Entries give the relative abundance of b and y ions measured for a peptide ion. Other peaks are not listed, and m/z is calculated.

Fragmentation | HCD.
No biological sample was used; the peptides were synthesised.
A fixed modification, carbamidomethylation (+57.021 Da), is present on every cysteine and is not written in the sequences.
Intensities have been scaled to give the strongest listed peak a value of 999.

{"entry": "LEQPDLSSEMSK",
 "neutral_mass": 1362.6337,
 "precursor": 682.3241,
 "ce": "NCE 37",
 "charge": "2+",
 "data": [[147.113, 156, "y_1"], [234.145, 385, "y_2"], [243.134, 601, "b_2"], [365.185, 311, "y_3"], [371.193, 142, "b_3"], [494.228, 171, "y_4"], [497.232, 110, "y_9^2"], [581.260, 372, "y_5"], [583.272, 30, "b_5"], [668.292, 601, "y_6"], [781.376, 332, "y_7"], [896.403, 241, "y_8"], [993.456, 999, "y_9"], [1121.514, 11, "y_10"]]}

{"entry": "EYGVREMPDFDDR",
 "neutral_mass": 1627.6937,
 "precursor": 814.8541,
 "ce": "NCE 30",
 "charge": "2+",
 "data": [[175.119, 463, "y_1"], [290.146, 999, "y_2"], [552.241, 521, "y_4"], [750.333, 415, "y_12^2"], [764.321, 97, "y_6"], [865.387, 95, "b_7"], [895.361, 50, "y_7"], [1024.404, 50, "y_8"], [1077.467, 485, "b_9"], [1339.562, 570, "b_11"], [1454.589, 202, "b_12"]]}

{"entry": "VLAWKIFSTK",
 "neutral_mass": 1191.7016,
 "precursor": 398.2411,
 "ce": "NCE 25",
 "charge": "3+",
 "data": [[147.113, 94, "y_1"], [213.160, 239, "b_2"], [248.160, 65, "y_2"], [284.197, 60, "b_3"], [335.193, 90, "y_3"], [362.224, 78, "y_6^2"], [455.263, 307, "y_7^2"], [470.276, 10, "b_4"], [482.261, 156, "y_4"], [490.782, 999, "y_8^2"], [547.324, 552, "y_9^2"], [595.345, 308, "y_5"], [711.455, 10, "b_6"], [723.440, 421, "y_6"], [909.519, 79, "y_7"], [980.556, 30, "y_8"]]}